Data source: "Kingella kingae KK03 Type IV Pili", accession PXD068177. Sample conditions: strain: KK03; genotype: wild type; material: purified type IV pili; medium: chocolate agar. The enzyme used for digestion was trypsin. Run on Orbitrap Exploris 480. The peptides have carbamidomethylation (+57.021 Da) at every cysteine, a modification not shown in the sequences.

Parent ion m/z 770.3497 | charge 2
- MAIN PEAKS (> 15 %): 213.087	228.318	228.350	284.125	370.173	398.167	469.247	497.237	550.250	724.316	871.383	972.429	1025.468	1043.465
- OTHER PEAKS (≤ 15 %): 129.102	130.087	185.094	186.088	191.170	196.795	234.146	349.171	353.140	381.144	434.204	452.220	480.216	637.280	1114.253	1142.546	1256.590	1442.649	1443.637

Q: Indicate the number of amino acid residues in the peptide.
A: Residue count: 15.

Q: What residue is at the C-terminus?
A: Lysine (K)

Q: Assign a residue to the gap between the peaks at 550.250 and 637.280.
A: Delta = 87.030; match: serine (S) (residue mass 87.032).

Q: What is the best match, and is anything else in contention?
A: PDANVATFSSNSDSK (secure)

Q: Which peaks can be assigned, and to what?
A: 1043.465 -> y10, 398.167 -> b4, 972.429 -> y9, 213.087 -> b2, 284.125 -> b3, 724.316 -> y7, 871.383 -> y8, 497.237 -> b5, 550.250 -> y5, 370.173 -> a4, 1025.468 -> y10-H2O, 1142.546 -> y11, 234.146 -> y2, 129.102 -> y1-H2O, 186.088 -> int. AN, 480.216 -> b5-NH3, 349.171 -> y3, 637.280 -> y6, 130.087 -> y1-NH3, 1256.590 -> y12, 1442.649 -> y14, 381.144 -> b4-NH3, 185.094 -> a2